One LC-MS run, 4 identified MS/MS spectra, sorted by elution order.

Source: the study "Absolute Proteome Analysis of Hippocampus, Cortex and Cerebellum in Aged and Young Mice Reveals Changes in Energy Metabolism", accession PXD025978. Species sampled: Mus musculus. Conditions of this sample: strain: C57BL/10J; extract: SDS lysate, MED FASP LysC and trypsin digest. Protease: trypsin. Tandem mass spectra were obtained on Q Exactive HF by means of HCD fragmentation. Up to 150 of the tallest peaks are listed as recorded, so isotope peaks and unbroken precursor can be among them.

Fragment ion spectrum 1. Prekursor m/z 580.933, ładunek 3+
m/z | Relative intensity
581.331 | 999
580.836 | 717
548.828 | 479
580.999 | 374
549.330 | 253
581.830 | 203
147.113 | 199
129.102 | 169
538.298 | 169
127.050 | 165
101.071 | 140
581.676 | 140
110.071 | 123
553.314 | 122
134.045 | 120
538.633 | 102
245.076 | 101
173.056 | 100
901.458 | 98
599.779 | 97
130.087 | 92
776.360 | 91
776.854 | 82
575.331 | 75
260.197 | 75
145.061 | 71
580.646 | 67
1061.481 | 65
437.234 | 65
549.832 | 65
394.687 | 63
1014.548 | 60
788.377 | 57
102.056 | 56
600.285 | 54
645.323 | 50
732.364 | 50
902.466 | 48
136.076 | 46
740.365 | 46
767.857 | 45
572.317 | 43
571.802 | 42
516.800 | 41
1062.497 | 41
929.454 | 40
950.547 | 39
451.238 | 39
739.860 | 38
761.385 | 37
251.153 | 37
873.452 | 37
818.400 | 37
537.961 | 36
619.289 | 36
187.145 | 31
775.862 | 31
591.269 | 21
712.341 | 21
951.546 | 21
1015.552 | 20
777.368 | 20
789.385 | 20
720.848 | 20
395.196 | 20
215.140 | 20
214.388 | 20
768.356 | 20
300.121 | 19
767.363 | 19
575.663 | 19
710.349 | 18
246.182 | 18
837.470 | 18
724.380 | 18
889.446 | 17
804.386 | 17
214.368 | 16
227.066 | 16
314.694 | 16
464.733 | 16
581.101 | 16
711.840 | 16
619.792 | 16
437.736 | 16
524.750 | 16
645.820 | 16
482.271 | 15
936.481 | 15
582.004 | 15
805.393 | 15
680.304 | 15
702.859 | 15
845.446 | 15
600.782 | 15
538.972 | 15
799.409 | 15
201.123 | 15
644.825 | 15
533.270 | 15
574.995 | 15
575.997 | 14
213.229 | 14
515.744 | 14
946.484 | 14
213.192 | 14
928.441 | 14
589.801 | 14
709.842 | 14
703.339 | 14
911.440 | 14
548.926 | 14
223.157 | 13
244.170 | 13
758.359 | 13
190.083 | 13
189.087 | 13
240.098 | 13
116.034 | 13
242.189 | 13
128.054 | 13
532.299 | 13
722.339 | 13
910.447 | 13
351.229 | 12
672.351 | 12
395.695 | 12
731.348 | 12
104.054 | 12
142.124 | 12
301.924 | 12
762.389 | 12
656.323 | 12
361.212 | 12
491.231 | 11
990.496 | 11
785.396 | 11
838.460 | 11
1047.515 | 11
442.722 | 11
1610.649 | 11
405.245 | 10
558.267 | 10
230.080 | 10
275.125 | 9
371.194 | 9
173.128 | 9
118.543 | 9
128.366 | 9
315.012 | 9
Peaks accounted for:
mz,ion
101.071,imm. Q
110.071,imm. H
134.045,y1
245.076,y2-H2O
173.056,b2
599.779,y10++
776.360,y13-NH3++
145.061,a2
1061.481,y9
102.056,imm. E
600.285,y10++ 13C
740.365,b13++ 13C
739.860,b13++
761.385,y6
619.289,b11++
775.862,y13-H2O++
591.269,y10-NH3++
712.341,y12-NH3++
720.848,y12++
889.446,y7
804.386,b14++
711.840,y12-H2O++
619.792,b11++ 13C
680.304,b6
600.782,y10++ 13C2
116.034,y1-H2O
731.348,b13-NH3++
762.389,y6 13C
656.323,y11++
371.194,int(QEL)
Peptide call: GDQELHGDQTRIQED
Est. probability: 99%
Modified residues: none; Calculated monoisotopic mass: 1739.7711 Da; Taxon: Mus musculus; Peptide ends: one end was not made by the enzyme

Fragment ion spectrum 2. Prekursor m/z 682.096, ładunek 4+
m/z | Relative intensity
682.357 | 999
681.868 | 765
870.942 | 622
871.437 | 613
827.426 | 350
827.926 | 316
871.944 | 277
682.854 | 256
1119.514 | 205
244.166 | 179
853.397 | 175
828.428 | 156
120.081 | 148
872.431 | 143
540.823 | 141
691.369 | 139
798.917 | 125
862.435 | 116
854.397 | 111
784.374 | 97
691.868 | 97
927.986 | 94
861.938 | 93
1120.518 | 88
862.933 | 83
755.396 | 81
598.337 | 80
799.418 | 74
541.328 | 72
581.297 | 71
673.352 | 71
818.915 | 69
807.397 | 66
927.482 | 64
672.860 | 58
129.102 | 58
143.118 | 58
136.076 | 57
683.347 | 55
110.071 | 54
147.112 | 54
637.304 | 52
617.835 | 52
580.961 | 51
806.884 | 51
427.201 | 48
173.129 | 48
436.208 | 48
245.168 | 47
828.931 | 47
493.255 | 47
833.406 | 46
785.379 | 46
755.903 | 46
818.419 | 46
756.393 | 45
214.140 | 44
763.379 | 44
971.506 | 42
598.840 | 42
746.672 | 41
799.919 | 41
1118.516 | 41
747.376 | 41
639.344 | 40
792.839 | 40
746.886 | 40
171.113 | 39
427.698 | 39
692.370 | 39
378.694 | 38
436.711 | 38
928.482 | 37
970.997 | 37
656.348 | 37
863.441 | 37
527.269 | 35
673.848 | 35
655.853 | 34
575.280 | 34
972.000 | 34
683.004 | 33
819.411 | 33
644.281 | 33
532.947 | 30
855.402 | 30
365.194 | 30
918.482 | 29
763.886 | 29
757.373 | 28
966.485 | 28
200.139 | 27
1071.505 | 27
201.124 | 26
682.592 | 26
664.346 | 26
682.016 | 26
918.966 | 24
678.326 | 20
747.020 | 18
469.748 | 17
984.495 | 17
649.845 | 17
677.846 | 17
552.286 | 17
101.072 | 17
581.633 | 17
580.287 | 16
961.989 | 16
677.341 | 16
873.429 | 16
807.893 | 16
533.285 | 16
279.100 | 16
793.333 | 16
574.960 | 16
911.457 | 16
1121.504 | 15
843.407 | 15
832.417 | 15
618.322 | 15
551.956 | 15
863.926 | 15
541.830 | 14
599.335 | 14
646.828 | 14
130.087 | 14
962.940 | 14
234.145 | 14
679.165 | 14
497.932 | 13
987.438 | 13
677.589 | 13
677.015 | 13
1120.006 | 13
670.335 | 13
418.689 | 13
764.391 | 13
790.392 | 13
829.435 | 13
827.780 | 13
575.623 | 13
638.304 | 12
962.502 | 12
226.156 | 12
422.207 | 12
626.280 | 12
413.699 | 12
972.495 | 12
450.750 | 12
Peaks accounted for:
mz,ion
870.942,y16++
871.437,y16++ 13C
827.426,y15++
827.926,y15++ 13C
871.944,y16++ 13C2
853.397,b8-H2O
828.428,y15++ 13C2
120.081,imm. F
540.823,y9++
691.369,y12++
798.917,y14++
862.435,y16-NH3++
854.397,b8-H2O 13C
784.374,b7
691.868,y12++ 13C
927.986,y17++ 13C
861.938,y16-H2O++
862.933,y16-NH3++ 13C
755.396,y13++
598.337,y10++
799.418,y14++ 13C
541.328,y9++ 13C
581.297,y16+++ 13C
818.915,y15-NH3++
927.482,y17++
129.102,y1-H2O
110.071,imm. H
147.112,y1
637.304,b6
580.961,y16+++
427.201,b8-H2O++
173.129,int(SL-CO)
436.208,b8++
828.931,y15++ 13C3
493.255,b4
785.379,b7 13C
755.903,y13++ 13C
818.419,y15-H2O++
971.506,y18++ 13C
598.840,y10++ 13C
799.919,y14++ 13C2
746.886,y13-NH3++
692.370,y12++ 13C2
436.711,b8++ 13C
928.482,y17++ 13C2
970.997,y18++
863.441,y16-NH3++ 13C2
527.269,b10-H2O++
655.853,y11++
972.000,y18++ 13C2
819.411,y15-NH3++ 13C
532.947,y14+++
855.402,b8-H2O 13C2
365.194,b3
918.482,y17-H2O++
966.485,b9-H2O
200.139,a2
1071.505,b10
201.124,int(SL)
918.966,y17-NH3++
984.495,b9
677.846,prec-NH3++++ 13C
552.286,a5
101.072,imm. Q
581.633,y16+++ 13C2
580.287,b5
961.989,y18-H2O++
677.341,prec-H2O++++
533.285,y14+++ 13C
551.956,y15+++
541.830,y9++ 13C2
130.087,y1-NH3
677.589,prec-NH3++++
790.392,y14-NH3++
638.304,b6 13C
972.495,y18++ 13C3
Peptide call: NLHQSGFSLSGSQADDHIARRTAQK via the M+1 peak
Est. probability: 99%
Modified residues: none; Calculated monoisotopic mass: 2723.3488 Da; Taxon: Mus musculus

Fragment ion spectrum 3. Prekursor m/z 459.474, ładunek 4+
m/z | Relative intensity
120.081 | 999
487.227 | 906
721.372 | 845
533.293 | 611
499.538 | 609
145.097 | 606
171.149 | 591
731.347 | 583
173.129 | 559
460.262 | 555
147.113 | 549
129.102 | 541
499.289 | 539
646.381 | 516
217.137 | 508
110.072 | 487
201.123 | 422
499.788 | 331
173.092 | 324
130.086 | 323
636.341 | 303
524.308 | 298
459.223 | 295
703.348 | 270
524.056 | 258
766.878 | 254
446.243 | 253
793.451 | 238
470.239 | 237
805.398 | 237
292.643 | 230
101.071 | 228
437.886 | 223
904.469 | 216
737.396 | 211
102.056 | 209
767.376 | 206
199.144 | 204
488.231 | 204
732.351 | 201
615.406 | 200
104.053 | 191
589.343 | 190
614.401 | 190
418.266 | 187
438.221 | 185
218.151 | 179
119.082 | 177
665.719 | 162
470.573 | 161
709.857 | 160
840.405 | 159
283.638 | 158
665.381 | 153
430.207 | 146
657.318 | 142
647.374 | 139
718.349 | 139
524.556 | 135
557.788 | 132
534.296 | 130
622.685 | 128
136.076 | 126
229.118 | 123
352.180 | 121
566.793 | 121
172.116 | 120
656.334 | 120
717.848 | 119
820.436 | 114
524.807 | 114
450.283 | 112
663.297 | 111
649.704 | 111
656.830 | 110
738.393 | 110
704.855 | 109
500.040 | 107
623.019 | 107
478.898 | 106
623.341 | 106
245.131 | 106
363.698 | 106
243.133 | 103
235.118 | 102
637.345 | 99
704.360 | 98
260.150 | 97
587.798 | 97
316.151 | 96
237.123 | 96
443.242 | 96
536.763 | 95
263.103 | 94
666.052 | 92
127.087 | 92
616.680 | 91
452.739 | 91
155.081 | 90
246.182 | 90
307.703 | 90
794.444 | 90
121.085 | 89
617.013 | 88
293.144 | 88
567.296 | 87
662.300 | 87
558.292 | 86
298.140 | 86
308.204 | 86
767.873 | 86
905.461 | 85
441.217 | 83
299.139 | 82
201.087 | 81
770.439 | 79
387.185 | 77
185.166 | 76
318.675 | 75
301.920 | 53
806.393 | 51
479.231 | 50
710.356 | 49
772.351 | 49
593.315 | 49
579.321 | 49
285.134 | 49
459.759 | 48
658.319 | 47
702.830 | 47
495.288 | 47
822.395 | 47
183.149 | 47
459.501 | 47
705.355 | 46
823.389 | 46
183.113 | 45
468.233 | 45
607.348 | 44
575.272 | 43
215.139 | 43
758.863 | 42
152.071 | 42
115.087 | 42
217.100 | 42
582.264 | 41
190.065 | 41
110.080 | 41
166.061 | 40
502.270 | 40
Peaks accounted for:
mz,ion
120.081,imm. F
145.097,a2
147.113,y1
129.102,y1-H2O
173.092,b2
130.086,y1-NH3
636.341,y5
459.223,prec++++
766.878,y12++
101.071,imm. Q
737.396,y6
102.056,imm. E
767.376,y12++ 13C
709.857,y11++
840.405,y7
450.283,y3
637.345,y5 13C
155.081,b2-H2O
121.085,imm. F 13C
767.873,y12++ 13C2
318.675,y5++
710.356,y11++ 13C
579.321,y4
822.395,y7-H2O
Peptide call: TAENFRQFCTGEFRK via the M+1 peak
Est. probability: 99%
Modified residues: none; Calculated monoisotopic mass: 1832.8628 Da

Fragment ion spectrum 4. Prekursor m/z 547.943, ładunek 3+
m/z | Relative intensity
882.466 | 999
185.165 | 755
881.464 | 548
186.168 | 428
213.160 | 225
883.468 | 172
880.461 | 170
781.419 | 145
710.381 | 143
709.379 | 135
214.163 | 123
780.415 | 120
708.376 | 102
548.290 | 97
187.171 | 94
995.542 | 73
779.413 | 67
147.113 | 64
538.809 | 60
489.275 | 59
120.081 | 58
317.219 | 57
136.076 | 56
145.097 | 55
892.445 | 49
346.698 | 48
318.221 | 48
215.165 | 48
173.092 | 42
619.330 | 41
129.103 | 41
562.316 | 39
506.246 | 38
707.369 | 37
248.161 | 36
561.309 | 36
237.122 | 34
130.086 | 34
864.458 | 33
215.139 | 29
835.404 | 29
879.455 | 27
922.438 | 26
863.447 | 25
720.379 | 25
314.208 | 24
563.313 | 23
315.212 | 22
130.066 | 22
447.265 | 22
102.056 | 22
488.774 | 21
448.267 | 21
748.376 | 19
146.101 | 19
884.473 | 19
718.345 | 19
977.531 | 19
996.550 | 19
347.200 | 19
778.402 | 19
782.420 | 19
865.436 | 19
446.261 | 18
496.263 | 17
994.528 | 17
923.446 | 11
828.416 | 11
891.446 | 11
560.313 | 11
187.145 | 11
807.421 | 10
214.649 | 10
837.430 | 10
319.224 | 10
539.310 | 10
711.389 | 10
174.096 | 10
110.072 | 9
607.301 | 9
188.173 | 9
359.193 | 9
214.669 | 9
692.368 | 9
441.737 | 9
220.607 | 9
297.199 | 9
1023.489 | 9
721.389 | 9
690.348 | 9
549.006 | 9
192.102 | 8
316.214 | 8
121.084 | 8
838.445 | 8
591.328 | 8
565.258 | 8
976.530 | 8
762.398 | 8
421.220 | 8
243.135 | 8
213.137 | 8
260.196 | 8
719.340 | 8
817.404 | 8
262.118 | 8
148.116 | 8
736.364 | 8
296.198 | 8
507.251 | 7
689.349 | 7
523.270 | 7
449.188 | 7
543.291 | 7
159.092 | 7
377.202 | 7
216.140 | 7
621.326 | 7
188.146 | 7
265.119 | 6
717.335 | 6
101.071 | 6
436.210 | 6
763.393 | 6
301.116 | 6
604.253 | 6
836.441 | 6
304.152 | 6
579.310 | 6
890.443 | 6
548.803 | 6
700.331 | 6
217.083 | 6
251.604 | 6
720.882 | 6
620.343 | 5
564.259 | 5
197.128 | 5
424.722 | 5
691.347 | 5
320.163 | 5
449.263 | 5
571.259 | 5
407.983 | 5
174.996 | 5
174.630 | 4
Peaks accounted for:
mz,ion
147.113,y1
136.076,imm. Y
619.330,y5
129.103,y1-H2O
506.246,y4
248.161,y2
237.122,a2
130.086,y1-NH3
835.404,y7
922.438,y8
720.379,b5
102.056,imm. E
748.376,y6
923.446,y8 13C
807.421,b6
607.301,b4
359.193,y3-H2O
1023.489,b8
721.389,b5 13C
421.220,b3
148.116,y1 13C
507.251,y4 13C
689.349,y11++
159.092,imm. W
377.202,y3
265.119,b2
304.152,b4++
Peptide call: TYRWLSSEIEETK
Est. probability: 90%
Modified residues: none; Calculated monoisotopic mass: 1640.8046 Da; Taxon: Mus musculus